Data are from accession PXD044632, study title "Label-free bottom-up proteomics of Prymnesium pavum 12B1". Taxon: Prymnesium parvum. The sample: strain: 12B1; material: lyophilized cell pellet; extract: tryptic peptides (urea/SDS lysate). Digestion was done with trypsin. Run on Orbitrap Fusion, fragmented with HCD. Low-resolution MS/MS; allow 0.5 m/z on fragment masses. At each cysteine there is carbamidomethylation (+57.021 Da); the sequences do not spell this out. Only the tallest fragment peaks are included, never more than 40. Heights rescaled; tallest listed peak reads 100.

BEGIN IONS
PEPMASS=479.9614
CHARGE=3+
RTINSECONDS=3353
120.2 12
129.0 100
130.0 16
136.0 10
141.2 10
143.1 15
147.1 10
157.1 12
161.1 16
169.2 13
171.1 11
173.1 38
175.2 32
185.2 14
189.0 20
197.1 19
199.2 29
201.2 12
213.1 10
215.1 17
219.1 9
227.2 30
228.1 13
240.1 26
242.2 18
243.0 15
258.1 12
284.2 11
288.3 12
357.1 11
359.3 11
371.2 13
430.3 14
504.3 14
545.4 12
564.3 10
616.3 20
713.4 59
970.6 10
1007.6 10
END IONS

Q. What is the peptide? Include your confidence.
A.
* KLLLEKPADALAR (99%)

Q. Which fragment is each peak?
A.
y1	175.2
y3	359.3
y4	430.3
y5	545.4
y6	616.3
y7	713.4
y7++	357.1
y9	970.6
b2	242.2
y1-H2O	157.1

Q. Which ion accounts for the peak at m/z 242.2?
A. The annotation at m/z 242.2 is b2, which stands for the first 2 residues (KL), charge 1+.

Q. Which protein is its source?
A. Uncharacterized protein (AB1Y20_012889, A0AB34IJP6), residues 28 to 40.

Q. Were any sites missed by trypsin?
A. 1 left uncut: after K1.